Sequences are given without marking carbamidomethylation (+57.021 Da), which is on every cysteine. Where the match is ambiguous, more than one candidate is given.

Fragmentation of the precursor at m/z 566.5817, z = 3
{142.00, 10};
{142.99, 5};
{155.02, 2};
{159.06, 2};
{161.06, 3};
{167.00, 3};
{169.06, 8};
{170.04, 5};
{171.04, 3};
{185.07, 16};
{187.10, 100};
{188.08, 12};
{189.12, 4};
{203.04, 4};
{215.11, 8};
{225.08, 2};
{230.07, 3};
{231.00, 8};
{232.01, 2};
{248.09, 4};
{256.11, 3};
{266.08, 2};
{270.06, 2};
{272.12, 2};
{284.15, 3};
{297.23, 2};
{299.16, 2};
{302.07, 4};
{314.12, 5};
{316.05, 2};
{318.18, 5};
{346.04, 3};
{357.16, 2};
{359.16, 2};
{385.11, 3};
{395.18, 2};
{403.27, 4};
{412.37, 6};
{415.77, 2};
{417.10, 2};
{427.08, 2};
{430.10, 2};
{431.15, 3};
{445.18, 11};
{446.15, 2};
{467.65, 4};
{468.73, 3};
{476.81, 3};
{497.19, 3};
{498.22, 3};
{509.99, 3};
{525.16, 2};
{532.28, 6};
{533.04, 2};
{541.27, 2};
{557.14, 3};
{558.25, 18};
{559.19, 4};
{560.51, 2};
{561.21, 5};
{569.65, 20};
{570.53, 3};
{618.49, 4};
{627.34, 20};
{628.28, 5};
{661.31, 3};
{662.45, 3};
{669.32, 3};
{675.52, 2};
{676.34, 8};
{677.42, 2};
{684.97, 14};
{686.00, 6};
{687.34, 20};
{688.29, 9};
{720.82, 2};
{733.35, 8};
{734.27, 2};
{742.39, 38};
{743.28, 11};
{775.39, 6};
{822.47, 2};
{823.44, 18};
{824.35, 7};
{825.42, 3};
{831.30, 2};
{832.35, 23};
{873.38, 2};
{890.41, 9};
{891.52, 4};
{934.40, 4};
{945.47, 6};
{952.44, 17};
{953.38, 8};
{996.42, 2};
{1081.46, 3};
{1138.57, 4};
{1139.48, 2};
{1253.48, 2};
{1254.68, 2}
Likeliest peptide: DVDDDGEEK[+8.0142]ELMER[+10.0083] (prob. 99%)
Modifications: a heavy SILAC label on K9 and a heavy SILAC label on R14 | Theoretical neutral mass: 1696.7217 Da | Error: +0.9 ppm | Explained intensity: 55% | Bonds covered: 10 of 13 | Source protein: ATP-binding cassette sub-family F member 1 (ABCF1, Q8NE71) | Residues: 87-100 | Residues whose order the peaks leave open: D1-V2, L11-M12
Annotated peaks: 185.07 y1; 187.10 a2; 215.11 b2; 302.07 a3; 314.12 y2; 445.18 y3 or b4; 476.81 y7^2+; 558.25 y4; 559.19 y4 isotope; 569.65 y9^2+; 627.34 y10^2+ or b11^2+; 669.32 y5-H2O; 684.97 y11^2+; 687.34 y5; 688.29 y5 isotope; 733.35 y12-H2O^2+; 742.39 y12^2+; 823.44 y6; 824.35 y6 isotope; 952.44 y7; 953.38 y7 isotope; 1081.46 y8; 1138.57 y9; 1139.48 y9 isotope

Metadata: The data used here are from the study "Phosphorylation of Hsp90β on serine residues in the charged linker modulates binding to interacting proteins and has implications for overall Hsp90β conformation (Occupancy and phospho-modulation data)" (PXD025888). In terms of species, the sample is from Homo sapiens. MS used: Orbitrap Fusion. MS2 resolution: low (0.5 m/z tolerance).